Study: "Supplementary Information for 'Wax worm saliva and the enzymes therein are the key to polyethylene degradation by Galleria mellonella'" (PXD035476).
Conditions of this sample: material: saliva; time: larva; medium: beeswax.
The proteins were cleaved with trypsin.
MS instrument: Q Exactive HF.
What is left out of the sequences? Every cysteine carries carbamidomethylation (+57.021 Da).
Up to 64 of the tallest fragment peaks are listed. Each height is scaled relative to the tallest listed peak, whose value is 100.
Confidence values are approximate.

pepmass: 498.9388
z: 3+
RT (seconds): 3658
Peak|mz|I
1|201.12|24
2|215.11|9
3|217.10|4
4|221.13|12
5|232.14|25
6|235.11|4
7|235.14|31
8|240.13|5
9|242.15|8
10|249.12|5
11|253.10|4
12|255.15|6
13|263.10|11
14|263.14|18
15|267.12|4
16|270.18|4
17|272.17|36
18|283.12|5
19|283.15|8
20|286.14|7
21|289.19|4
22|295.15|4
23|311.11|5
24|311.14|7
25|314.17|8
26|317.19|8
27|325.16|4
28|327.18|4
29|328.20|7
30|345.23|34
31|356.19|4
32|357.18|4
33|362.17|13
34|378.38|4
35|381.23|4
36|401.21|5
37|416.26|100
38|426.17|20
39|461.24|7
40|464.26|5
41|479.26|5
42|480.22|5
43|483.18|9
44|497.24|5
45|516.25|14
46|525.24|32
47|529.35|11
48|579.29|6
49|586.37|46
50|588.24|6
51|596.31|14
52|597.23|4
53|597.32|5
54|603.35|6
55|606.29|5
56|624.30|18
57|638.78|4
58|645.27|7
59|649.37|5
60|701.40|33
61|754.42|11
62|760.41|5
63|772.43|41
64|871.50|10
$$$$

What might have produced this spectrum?
1. VYFDVVADGLALGR, probability 0.99

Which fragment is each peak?
232.14 (y2), 345.23 (y3), 416.26 (y4), 529.35 (y5), 586.37 (y6), 701.40 (y7), 772.43 (y8), 871.50 (y9), 263.14 (b2), 525.24 (b4), 624.30 (b5), 215.11 (y2-NH3), 328.20 (y3-NH3), 754.42 (y8-H2O), 235.14 (a2), 497.24 (a4), 596.31 (a5), 235.11 (internal FD-CO), 242.15 (internal GLA), 263.10 (internal FD), 270.18 (internal VVA), 286.14 (internal VAD), 314.17 (internal DVV), 357.18 (internal ADGL), 362.17 (internal FDV), 426.17 (internal YFD), 461.24 (internal FDVV)

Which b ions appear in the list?
b2, b4 and b5.

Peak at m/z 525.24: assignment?
Assignment for m/z 525.24: b4, i.e. the first 4 residues (VYFD), charge 1+.

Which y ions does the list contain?
y2, y3, y4, y5, y6, y7, y8 and y9.